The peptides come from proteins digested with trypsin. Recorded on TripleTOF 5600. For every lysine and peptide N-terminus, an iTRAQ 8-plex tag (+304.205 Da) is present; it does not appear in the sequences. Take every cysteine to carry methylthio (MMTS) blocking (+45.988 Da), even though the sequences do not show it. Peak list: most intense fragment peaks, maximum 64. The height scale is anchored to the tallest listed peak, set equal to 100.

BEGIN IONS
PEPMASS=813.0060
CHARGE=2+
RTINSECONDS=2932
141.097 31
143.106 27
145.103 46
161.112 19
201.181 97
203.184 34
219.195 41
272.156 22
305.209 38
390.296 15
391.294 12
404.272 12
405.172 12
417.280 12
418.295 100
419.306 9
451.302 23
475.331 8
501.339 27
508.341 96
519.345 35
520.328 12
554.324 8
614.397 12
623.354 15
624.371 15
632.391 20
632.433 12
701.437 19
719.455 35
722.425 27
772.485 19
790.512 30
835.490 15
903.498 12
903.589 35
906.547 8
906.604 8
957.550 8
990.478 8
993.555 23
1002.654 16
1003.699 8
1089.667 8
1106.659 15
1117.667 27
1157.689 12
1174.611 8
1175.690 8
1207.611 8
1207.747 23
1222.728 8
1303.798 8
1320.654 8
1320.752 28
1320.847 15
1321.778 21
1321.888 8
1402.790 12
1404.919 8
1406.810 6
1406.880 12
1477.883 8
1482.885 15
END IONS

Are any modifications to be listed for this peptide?
No.

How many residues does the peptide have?
Residues: 10.

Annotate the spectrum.
mz,ion
418.295,b1
508.341,y2
519.345,b2
719.455,b4
903.589,b6
790.512,b5
722.425,y4
501.339,b2-H2O
1117.667,b8
701.437,b4-H2O
772.485,b5-H2O
1002.654,b7
390.296,a1
1106.659,y8
632.433,b3
906.547,y6
1089.667,y8-NH3

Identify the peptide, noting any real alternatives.
LTLSALVDGK
Assignment confidence: 0.99
Other contenders: none

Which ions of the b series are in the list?
b1, b2, b3, b4, b5, b6, b7 and b8.